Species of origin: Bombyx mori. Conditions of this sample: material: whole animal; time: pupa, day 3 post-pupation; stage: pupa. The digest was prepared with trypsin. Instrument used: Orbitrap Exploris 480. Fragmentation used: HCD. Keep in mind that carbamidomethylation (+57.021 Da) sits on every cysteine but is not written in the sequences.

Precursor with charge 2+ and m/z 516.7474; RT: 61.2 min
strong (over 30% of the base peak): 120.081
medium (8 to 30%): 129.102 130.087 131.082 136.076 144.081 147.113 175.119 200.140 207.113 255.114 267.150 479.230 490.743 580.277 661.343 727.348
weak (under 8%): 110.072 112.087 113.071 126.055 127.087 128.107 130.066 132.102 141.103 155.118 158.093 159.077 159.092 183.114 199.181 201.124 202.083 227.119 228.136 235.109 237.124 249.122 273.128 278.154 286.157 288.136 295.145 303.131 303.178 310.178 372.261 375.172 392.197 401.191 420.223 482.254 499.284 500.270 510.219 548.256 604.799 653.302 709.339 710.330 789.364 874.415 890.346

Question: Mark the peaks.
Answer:
mz,ion
120.081,Imm-F
129.102,y1-H2O
727.348,y6
580.277,y5
147.113,y1
207.113,internal-SF-CO
131.082,a2
479.230,y4
130.087,y1-NH3
267.150,internal-FF-CO
159.077,b2
288.136,b3-H2O
278.154,y2
392.197,y3
874.415,y7
303.131,internal-TSN
709.339,y6-H2O
202.083,internal-SN
249.122,internal-FT
375.172,y3-NH3
295.145,internal-FF
235.109,internal-SF

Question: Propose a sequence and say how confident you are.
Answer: ASFFTSNMK
Certainty: almost certain
Other contenders: n/a